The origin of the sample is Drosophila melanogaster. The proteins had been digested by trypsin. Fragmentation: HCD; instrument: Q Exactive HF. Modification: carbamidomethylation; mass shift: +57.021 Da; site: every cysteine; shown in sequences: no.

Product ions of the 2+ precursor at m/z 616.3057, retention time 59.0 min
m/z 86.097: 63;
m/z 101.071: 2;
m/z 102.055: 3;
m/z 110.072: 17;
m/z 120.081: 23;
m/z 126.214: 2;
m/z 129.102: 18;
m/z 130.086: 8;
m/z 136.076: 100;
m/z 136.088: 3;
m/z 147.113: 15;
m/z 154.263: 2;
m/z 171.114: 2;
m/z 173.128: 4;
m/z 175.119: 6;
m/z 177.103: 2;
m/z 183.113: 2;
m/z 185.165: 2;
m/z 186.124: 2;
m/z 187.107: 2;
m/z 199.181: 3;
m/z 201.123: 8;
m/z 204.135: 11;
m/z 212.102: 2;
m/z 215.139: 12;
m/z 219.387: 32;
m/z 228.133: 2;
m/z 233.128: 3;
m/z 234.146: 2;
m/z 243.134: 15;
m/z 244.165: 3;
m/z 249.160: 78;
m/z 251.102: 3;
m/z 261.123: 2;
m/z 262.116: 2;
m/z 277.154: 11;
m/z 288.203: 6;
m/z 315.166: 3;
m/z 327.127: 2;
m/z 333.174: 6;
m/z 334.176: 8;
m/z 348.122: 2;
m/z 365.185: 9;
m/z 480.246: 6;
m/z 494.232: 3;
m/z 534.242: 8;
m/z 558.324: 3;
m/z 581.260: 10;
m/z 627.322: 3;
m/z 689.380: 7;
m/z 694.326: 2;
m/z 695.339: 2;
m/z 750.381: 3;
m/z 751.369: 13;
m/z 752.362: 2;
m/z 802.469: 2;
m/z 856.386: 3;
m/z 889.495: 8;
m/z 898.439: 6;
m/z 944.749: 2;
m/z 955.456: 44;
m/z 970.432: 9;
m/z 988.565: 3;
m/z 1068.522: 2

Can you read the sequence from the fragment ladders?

The neutral mass of the precursor (m/z 616.3057, 2+) is 1230.597 Da.

The y ladder begins at 19.018 (water plus a proton) and is read from the C-terminus:
y1 147.113: +128.095 = K
y2 234.146: +87.033 = S
y3 365.185: +131.039 = M
y4 494.232: +129.047 = E
y5 581.260: +87.028 = S
y7 751.369: +170.109 = tentatively A + V, or G + L/I, order unknown
y8 898.439: +147.070 = F
y9 955.456: +57.017 = G
y10 1068.522: +113.066 = L/I
Remainder from the last y ion to MH+: 163.08 = Y

From a start of one proton (1.007), the b ions read from the N-terminal end:
b2 277.154: +276.147 = tentatively L/I + Y, order unknown
b3 334.176: +57.022 = G

These steps get as far as YLGF<170.109>SEMSK, leaving the gaps open. Leu and Ile weigh the same, so both are written L.

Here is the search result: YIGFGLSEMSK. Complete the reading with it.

- GL: calculated 170.106, observed 170.109
The whole peptide comes to 1230.595 Da, against 1230.597 measured.

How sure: near certain, 99%
Peaks accounted for: 86.097 (imm L/I) | 102.055 (imm E) | 120.081 (imm F) | 129.102 (y1-H2O) | 130.086 (y1-NH3) | 136.076 (imm Y) | 147.113 (y1) | 171.114 (int(IG)) | 173.128 (int(LS-CO)) | 183.113 (int(LS-H2O)) | 201.123 (int(LS)) | 234.146 (y2) | 249.160 (a2) | 262.116 (int(GFG)) | 277.154 (b2) | 334.176 (b3) | 348.122 (int(SEM)) | 365.185 (y3) | 494.232 (y4) | 581.260 (y5) | 751.369 (y7) | 898.439 (y8) | 955.456 (y9) | 1068.522 (y10)
Probable second peptide in the scan: LEVSISELNVK (2+, m/z 615.85): 243.134 (b2) | 689.380 (y6) | 802.469 (y7) | 889.495 (y8) | 988.565 (y9)